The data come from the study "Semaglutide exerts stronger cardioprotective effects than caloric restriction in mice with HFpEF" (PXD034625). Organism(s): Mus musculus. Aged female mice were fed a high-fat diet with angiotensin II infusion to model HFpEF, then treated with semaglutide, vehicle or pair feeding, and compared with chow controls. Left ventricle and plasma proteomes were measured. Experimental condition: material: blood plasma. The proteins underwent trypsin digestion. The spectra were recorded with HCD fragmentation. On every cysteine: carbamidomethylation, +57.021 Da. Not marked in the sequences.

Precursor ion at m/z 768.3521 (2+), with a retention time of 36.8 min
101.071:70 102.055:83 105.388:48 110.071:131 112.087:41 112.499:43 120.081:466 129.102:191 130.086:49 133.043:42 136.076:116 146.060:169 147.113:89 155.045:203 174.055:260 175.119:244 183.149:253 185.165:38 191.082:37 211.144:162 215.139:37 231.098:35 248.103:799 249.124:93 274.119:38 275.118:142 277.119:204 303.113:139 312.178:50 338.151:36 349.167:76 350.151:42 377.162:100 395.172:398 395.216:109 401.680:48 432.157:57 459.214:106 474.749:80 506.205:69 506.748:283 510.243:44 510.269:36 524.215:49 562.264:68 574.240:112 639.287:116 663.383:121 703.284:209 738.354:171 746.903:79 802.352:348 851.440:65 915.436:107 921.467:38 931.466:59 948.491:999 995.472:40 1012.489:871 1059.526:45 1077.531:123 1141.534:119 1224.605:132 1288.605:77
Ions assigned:
948.491,y8-CH4SO
1012.489,y8
248.103,b2
120.081,immonium F
395.172,b3
802.352,y6
506.748,y8^2
183.149,internal PI-CO
175.119,y1
703.284,y5
277.119,internal FE
738.354,y6-CH4SO
211.144,internal PI
1224.605,y10-CH4SO
110.071,immonium H
1077.531,y9-CH4SO
1141.534,y9
639.287,y5-CH4SO
574.240,y4
395.216,y3-CH4SO
915.436,y7
459.214,y3
377.162,b3-H2O
249.124,internal FE-CO
102.055,immonium E
474.749,y8-CH4SO^2
1288.605,y10
506.205,b4-H2O
562.264,y9-H2O^2
851.440,y7-CH4SO
312.178,y2
524.215,b4
401.680,y6^2
510.243,y4-CH4SO
112.087,immonium R-NH3
995.472,y8-NH3
338.151,internal W[+3.9949]F
Peptide: GW[+3.9949]FEPIVEDM[+15.9949]HR, probability 85%
Modified residues: oxidation to kynurenine on W2 and oxidation on M10
Molecular formula: C68H98N18O21S
Precursor error: +1.4 ppm
From protein: Apolipoprotein E (Apoe, P08226)
Residues: 273-284
Observed mass: 1534.690 Da